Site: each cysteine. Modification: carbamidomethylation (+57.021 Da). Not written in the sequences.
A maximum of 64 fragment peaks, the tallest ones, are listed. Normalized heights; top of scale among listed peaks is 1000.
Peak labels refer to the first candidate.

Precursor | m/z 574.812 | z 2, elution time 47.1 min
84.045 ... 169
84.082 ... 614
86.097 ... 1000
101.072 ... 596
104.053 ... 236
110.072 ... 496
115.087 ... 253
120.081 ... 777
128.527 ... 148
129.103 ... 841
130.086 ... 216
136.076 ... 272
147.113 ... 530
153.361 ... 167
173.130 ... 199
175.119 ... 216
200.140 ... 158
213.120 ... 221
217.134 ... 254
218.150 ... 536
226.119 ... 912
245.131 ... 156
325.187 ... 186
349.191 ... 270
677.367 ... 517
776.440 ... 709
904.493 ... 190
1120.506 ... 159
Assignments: 147.113: y1 +K | 218.150: y2 +A | 349.191: y3 +M | 677.367: y7 | 776.440: y8 +V | 904.493: y9 +Q | 245.131: b2 +FP | 129.103: y1-H2O | 130.086: y1-NH3 | 200.140: y2-H2O | 217.134: a2 | 325.187: int. PQV | 84.045: imm(Q-NH3) | 84.082: imm(K-NH3) | 101.072: imm(Q) | 104.053: imm(M) | 120.081: imm(F)
Peptide matches:
- FPQVTGAVMAK: 0.99
Backbone bonds with an ion: 6 of 10
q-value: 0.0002
Precursor neutral mass: 1147.609 Da

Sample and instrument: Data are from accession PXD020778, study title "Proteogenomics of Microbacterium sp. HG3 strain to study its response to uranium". Taxon: Microbacterium sp. Sample conditions: strain: HG3. Digestion protease: trypsin. Mass spectrometer: Q Exactive HF.